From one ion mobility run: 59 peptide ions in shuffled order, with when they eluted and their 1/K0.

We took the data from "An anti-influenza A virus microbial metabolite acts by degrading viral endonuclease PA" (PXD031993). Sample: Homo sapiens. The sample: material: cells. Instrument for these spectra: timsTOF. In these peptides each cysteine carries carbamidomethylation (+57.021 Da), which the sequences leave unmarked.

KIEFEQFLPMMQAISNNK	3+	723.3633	80.0	0.912
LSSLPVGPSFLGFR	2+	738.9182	78.6	1.009
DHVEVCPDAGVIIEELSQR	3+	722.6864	72.8	0.882
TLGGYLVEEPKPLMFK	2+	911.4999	61.4	1.204
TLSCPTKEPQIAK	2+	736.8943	16.2	1.050
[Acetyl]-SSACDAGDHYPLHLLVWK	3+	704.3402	67.0	0.927
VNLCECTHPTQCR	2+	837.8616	13.0	1.115
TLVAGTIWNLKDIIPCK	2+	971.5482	77.6	1.286
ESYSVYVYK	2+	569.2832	32.8	0.897
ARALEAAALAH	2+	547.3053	63.5	0.928
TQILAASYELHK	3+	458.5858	33.3	0.800
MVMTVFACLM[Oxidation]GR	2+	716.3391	67.9	0.991
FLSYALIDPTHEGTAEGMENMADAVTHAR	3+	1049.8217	71.1	1.287
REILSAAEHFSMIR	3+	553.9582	41.2	0.878
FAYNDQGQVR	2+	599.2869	17.7	0.907
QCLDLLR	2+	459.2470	38.0	0.850
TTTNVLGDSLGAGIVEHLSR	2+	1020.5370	64.8	1.254
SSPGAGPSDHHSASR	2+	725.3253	6.4	0.965
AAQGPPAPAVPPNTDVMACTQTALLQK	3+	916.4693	59.8	1.022
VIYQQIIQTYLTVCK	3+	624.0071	80.2	0.876
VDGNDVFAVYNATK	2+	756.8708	49.6	1.018
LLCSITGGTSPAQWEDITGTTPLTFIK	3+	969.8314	84.9	1.044
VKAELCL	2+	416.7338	35.9	0.777
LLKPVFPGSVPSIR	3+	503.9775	54.6	0.798
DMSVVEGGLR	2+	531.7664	36.0	0.857
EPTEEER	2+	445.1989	7.1	0.795
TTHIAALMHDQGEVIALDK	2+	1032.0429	44.4	1.272
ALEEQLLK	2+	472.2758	32.2	0.830
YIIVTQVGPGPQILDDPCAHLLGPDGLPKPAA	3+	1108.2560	79.5	1.126
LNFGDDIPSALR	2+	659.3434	59.5	0.942
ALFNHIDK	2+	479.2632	19.9	0.843
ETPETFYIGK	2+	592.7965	38.2	0.904
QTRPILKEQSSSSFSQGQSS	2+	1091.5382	17.1	1.207
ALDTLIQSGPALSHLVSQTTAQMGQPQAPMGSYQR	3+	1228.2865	78.1	1.166
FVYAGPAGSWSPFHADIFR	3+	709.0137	75.5	0.898
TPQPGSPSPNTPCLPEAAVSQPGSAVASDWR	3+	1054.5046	57.8	1.089
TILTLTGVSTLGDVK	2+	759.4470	66.9	1.112
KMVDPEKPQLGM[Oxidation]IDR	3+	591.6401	24.0	0.894
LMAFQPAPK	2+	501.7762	33.3	0.846
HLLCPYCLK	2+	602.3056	31.8	0.935
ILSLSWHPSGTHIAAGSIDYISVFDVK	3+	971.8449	77.9	1.041
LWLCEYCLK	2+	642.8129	59.1	0.958
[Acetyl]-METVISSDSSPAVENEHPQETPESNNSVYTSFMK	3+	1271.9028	68.5	1.194
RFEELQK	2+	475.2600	10.2	0.852
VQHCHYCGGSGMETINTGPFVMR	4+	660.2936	40.8	0.965
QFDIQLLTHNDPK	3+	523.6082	50.3	0.839
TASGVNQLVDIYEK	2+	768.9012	51.6	1.047
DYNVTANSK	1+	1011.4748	10.3	1.104
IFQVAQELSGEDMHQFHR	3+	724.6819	48.3	0.927
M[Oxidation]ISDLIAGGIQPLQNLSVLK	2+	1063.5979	83.7	1.241
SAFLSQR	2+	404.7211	17.9	0.780
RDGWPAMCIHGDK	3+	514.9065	26.3	0.831
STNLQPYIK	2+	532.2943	28.6	0.872
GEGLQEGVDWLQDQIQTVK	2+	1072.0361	77.9	1.230
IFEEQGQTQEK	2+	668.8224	12.7	0.959
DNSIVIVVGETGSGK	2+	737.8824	47.4	1.011
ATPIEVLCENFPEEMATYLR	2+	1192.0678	87.3	1.294
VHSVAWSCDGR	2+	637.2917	14.9	0.930
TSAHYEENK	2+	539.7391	6.2	0.864